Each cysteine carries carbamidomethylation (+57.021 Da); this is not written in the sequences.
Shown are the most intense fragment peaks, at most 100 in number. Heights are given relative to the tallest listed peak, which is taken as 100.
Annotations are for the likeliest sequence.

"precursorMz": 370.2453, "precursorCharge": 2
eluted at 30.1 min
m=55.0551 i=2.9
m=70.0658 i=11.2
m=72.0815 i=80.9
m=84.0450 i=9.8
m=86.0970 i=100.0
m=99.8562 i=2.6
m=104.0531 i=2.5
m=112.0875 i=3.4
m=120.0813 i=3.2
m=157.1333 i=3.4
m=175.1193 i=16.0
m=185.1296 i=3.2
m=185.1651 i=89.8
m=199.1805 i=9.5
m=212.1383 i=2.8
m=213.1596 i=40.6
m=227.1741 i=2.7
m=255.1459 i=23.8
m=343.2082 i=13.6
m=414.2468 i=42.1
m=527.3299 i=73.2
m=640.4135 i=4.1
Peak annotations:
ion	m/z
imm(P)	70.0658
imm(V)	72.0815
imm(L/I)	86.0970
imm(R-17)	112.0875
int(LA-28)	157.1333
y1	175.1193
int(LA)	185.1296
a2	185.1651
int(LL-28)	199.1805
b2	213.1596
int(LL)	227.1741
y2-17	255.1459
y3	343.2082
y4	414.2468
y5	527.3299
y6	640.4135
Match: VLLAAPR
Reliability: probable
Runners-up: nothing close
Modified residues: none; Calculated mass: 738.4752 Da; Precursor mass error: +1.1 ppm; Share of listed intensity explained: 96%; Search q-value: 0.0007

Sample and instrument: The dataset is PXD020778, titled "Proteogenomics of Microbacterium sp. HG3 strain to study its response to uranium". In terms of species, the sample is from Microbacterium sp. Conditions of this sample: strain: HG3. Digestion of the proteins employed trypsin. The mass spectrometer was Q Exactive HF.